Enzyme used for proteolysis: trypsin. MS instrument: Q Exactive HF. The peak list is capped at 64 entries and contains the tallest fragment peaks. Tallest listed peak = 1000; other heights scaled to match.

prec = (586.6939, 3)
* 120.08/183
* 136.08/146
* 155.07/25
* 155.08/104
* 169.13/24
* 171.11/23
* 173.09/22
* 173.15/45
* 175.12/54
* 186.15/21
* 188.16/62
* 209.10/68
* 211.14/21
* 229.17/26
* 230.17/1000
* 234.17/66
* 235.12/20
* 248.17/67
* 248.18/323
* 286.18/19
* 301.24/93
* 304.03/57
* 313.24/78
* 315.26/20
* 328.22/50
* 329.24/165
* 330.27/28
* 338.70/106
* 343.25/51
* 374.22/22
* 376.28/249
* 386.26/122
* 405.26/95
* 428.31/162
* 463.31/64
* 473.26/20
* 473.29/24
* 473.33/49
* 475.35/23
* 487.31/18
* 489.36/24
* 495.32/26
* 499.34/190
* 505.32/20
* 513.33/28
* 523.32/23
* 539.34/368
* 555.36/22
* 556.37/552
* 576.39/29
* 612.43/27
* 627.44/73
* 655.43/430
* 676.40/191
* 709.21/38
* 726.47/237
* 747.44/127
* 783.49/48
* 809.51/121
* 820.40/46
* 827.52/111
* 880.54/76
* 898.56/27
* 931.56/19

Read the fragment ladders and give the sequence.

The precursor at m/z 586.6939 with charge 3+ has a neutral mass of 1757.060 Da.

From a start of water plus a proton (19.018), the y ions read from the C-terminal end:
y2 539.34: +520.32 = a gap (could be K(+229.16) + Y, in either order)
y3 676.40: +137.06 = H
y4 747.44: +71.04 = A
y6 931.56: +184.12 = a gap (could be A + L/I, in either order)
The last y ion falls 826.51 short of MH+, which corresponds to an open gap

b ladder from the N-terminus, baseline proton = 1.007:
b1 329.24: +328.23 = V with the terminal +229.16
b2 428.31: +99.07 = V
b3 499.34: +71.03 = A
b4 556.37: +57.03 = G
b5 655.43: +99.06 = V
b6 726.47: +71.04 = A
b7 827.52: +101.05 = T
b8 898.56: +71.04 = A

From b 898.56, y 747.44 and the neutral mass: 113.07 = L/I

These singly charged ions give only part of the sequence: [TMT6plex]-VVAGVATALAH[520.32]. L is written for L/I.

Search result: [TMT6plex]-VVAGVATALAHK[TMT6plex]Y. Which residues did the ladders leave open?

520.32 = K[TMT6plex]Y (calculated 520.321)
Peptide mass: 1757.061 Da (calculated).

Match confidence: 99%
Ion assignments: 136.08 = imm(Y) | 155.08 = int AT-H2O | 171.11 = int VA | 173.09 = int AT | 209.10 = int AH | 230.17 = intact tag | 286.18 = int TAL | 301.24 = a1 | 329.24 = b1 | 338.70 = y3(2+) | 374.22 = y4(2+) | 428.31 = b2 | 495.32 = int HK[TMT6plex] | 499.34 = b3 | 539.34 = y2 | 556.37 = b4 | 627.44 = a5 | 655.43 = b5 | 676.40 = y3 | 726.47 = b6 | 747.44 = y4 | 809.51 = b7-H2O | 827.52 = b7 | 880.54 = b8-H2O | 898.56 = b8 | 931.56 = y6